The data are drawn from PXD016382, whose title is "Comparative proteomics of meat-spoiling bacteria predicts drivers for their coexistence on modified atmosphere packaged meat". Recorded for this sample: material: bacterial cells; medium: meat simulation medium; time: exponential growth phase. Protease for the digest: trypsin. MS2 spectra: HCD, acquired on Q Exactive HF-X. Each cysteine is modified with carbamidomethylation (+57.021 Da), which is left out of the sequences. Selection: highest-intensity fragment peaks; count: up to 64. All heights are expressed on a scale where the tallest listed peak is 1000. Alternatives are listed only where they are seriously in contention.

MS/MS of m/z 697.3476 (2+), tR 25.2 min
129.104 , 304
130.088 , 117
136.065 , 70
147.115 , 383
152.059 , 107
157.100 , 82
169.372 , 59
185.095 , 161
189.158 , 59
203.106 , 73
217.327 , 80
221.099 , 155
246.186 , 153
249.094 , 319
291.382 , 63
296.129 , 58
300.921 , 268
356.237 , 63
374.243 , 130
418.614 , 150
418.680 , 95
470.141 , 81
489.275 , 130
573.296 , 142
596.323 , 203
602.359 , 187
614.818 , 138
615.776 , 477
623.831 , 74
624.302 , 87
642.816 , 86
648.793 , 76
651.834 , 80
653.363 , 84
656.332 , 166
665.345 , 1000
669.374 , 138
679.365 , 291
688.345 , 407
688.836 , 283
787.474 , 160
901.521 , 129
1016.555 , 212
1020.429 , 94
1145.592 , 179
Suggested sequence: M[+15.9949]TEDNGKLDQVK (almost certain, 99%)
Modified residues: oxidation on M1
Share of listed intensity explained: 68%
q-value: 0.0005
Organism: Carnobacterium divergens
Labelled peaks:
mz,ion
665.345,precursor-CH4SO(2+)
615.776,b11-NH3(2+)
688.345,precursor-H2O(2+)
147.115,y1
249.094,b2
129.104,y1-H2O
688.836,precursor-NH3(2+)
1016.555,y9
602.359,y5
1145.592,y10
185.095,b2-CH4SO
787.474,y7
221.099,a2
246.186,y2
573.296,y10(2+)
614.818,y11-H2O(2+)
489.275,y4
374.243,y3
901.521,y8
130.088,y1-NH3
1020.429,b9
623.831,y11(2+)